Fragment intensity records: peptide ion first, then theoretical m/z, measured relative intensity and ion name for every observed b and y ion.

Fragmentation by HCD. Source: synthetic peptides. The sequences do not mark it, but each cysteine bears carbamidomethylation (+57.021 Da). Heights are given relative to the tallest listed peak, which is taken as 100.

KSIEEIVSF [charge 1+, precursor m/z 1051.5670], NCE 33
216.134	6	b2
253.118	4	y2
329.218	15	b3
352.187	2	y3
458.261	22	b4
587.304	76	b5
700.388	100	b6
799.456	69	b7
886.488	24	b8

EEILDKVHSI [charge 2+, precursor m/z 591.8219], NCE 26
110.071	10	imm H
219.134	36	y2
259.092	100	b2
356.193	33	y3
372.177	36	b3
406.237	15	y7^2+
455.261	8	y4
462.779	67	y8^2+
482.759	34	b8^2+
485.261	7	b4
526.275	41	b9^2+
527.301	15	y9^2+
600.288	7	b5
698.383	75	y6
811.467	90	y7
827.451	16	b7
924.551	46	y8
964.510	25	b8

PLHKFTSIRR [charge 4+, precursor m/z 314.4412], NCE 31
174.605	4	b3^2+
175.119	62	y1
211.144	3	b2
222.656	3	y3^2+
238.653	4	b4^2+
316.696	39	y5^2+
331.220	3	y2
348.203	6	b3
348.874	79	y8^3+
386.568	6	y9^3+
390.230	100	y6^2+
454.277	94	y7^2+
522.807	16	y8^2+
531.336	3	y4
632.384	10	y5
779.452	3	y6

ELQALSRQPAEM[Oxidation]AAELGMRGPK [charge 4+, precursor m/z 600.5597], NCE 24
243.134	10	b2
244.166	1	y2
371.193	5	b3
379.721	3	y7^2+
442.230	2	b4
479.761	2	y9^2+
491.911	15	y14^3+
515.279	2	y10^2+
586.631	10	y16^3+
588.329	2	y5
588.797	7	y11^2+
615.642	100	y17^3+
645.350	2	y6
653.336	58	y18^3+
677.015	96	y19^3+
688.837	6	y13^2+
719.702	66	y20^3+
737.363	27	y14^2+
757.396	2	y21^3+
758.434	1	y7
801.392	2	y15^2+

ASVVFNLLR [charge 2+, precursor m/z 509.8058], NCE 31
159.076	9	b2
175.119	8	y1
258.145	13	b3
288.203	5	y2
331.703	1	y5^2+
357.213	5	b4
381.237	3	y6^2+
401.287	5	y3
515.330	22	y4
662.398	100	y5
761.467	84	y6
860.535	19	y7
947.567	3	y8

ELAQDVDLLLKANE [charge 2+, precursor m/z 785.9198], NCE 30
148.060	9	y1
243.134	65	b2
262.103	27	y2
314.171	21	b3
333.140	13	y3
442.230	7	b4
461.235	100	y4
574.320	57	y5
629.338	4	y11^2+
656.325	8	b6
664.856	1	y12^2+
687.404	32	y6
771.352	6	b7
800.488	16	y7
884.436	7	b8
915.515	34	y8
997.520	9	b9
1014.583	14	y9
1110.604	3	b10
1129.610	26	y10
1257.668	9	y11
1309.736	4	b12
1328.706	13	y12

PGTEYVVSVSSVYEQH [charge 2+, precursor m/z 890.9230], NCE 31
155.081	22	b2
156.077	100	y1
256.129	47	b3
284.135	23	y2
385.172	80	b4
413.178	26	y3
548.235	76	b5
576.241	56	y4
647.304	71	b6
675.310	12	y5
746.372	29	b7
762.342	18	y6
763.362	7	y13^2+
833.404	14	b8
849.374	42	y7
932.472	5	b9
948.442	18	y8
1035.474	58	y9
1134.543	49	y10
1233.611	21	y11
1396.674	12	y12